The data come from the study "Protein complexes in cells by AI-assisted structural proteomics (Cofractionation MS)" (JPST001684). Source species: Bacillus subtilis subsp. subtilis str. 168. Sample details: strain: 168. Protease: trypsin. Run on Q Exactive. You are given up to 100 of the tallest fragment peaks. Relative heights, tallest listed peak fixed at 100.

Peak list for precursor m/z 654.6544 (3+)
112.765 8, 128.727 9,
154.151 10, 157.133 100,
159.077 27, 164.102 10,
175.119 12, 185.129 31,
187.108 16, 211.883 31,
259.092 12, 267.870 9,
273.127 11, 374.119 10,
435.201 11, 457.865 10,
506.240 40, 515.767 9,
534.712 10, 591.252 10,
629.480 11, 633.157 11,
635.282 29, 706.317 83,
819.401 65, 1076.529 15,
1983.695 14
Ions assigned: a(2) (157.133) | internal SA (159.077) | y(1) (175.119) | b(2) (185.129) | internal EE (259.092) | internal DEE (374.119) | y(3) (435.201) | y(4) (506.240) | y(5) (635.282) | y(6) (706.317) | y(7) (819.401) | y(10) (1076.529)
Leading candidate: AISAADEEVGSLIAEAMER (90%)
Modifications: none; Chemical formula: C81H136N22O32S; Monoisotopic mass: 1960.9412 Da; Precursor mass error: +0.1 ppm; Matched intensity: 71%; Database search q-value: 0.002; Neutral mass: 1960.941 Da; Cleavage: one end was not made by the enzyme